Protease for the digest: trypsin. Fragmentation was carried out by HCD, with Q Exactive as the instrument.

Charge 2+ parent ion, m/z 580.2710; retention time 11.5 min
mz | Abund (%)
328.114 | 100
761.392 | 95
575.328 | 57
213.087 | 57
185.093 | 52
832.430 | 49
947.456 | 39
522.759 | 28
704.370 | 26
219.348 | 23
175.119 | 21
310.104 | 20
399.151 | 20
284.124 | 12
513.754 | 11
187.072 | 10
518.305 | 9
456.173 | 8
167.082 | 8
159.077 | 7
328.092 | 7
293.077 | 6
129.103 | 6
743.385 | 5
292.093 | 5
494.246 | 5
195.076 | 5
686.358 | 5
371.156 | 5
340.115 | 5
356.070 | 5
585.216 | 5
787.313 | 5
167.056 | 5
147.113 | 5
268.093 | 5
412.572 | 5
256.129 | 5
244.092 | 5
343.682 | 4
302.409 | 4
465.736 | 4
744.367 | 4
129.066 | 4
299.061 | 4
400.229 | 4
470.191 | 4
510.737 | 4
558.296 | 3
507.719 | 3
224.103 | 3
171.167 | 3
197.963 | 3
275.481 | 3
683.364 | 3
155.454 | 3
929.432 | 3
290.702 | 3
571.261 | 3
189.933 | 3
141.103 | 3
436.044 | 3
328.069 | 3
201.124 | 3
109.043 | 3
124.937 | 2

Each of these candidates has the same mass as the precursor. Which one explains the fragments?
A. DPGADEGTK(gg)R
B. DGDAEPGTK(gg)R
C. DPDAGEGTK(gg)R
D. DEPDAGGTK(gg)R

It is C, DPDAGEGTK(gg)R. The counts of b and y ions that match are 9 for A, 6 for B, 13 for C and 5 for D.

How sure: firm, 99%
Fragment annotation:
* 328.114 = b3
* 761.392 = y6
* 575.328 = y4
* 213.087 = b2
* 185.093 = a2
* 832.430 = y7
* 947.456 = y8
* 522.759 = y9 2+
* 704.370 = y5
* 175.119 = y1
* 310.104 = b3-H2O
* 399.151 = b4
* 284.124 = internal PDA
* 513.754 = y9-H2O 2+
* 187.072 = internal DA
* 518.305 = y3
* 456.173 = b5
* 159.077 = internal GT
* 743.385 = y6-H2O
* 195.076 = b2-H2O
* 686.358 = y5-H2O
* 371.156 = a4
* 585.216 = b6
* 244.092 = internal DAG
* 343.682 = y5-H2O 2+
* 744.367 = y6-NH3
* 129.066 = internal AG
* 400.229 = y2-NH3
* 470.191 = internal PDAGE
* 558.296 = y4-NH3
* 571.261 = prec-H2O 2+